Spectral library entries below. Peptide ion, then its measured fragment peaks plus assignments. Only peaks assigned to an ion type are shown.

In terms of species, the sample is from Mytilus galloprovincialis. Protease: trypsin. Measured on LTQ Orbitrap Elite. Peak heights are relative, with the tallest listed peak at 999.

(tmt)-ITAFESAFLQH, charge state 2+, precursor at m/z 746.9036
> 101.070 = 75 <immonium Q>
> 102.054 = 77 <immonium E>
> 110.071 = 597 <immonium H>
> 120.080 = 661 <immonium F>
> 156.076 = 999 <y1>
> 230.170 = 507 <cleaved tag>
> 266.125 = 163 <y2-H2O>
> 267.108 = 340 <y2-NH3>
> 315.259 = 194 <a1>
> 343.254 = 268 <b1>
> 444.302 = 211 <b2>
> 487.343 = 72 <a3>
> 515.338 = 476 <b3>
> 662.407 = 530 <b4>
> 791.449 = 616 <b5>
> 850.482 = 98 <a6>
> 860.469 = 359 <b6-H2O>
> 878.479 = 771 <b6>
> 921.525 = 212 <a7>
> 931.509 = 270 <b7-H2O>
> 949.517 = 482 <b7>
> 1068.585 = 70 <a8>
> 1096.590 = 141 <b8>
Confidence in the match: 99%

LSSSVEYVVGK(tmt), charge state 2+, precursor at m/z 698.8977
> 136.076 = 121 <immonium Y>
> 173.128 = 77 <a2>
> 201.124 = 161 <b2>
> 230.170 = 999 <cleaved tag>
> 270.145 = 69 <b3-H2O>
> 316.151 = 92 <internal SVE>
> 357.177 = 79 <b4-H2O>
> 376.276 = 310 <y1>
> 433.298 = 415 <y2>
> 532.366 = 474 <y3>
> 631.435 = 271 <y4>
> 794.499 = 167 <y5>
> 923.539 = 114 <y6>
Confidence in the match: 99%

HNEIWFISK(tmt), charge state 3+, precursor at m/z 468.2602
> 110.071 = 337 <immonium H>
> 120.081 = 819 <immonium F>
> 159.092 = 583 <immonium W>
> 230.170 = 255 <cleaved tag>
> 244.092 = 91 <internal NE>
> 252.109 = 364 <b2>
> 357.177 = 67 <internal NEI>
> 363.141 = 285 <b3-H2O>
> 376.275 = 150 <y1>
> 381.151 = 561 <b3>
> 463.308 = 999 <y2>
> 466.240 = 236 <a4>
> 494.234 = 224 <b4>
> 576.393 = 185 <y3>
> 827.382 = 98 <b6>
Confidence in the match: 99%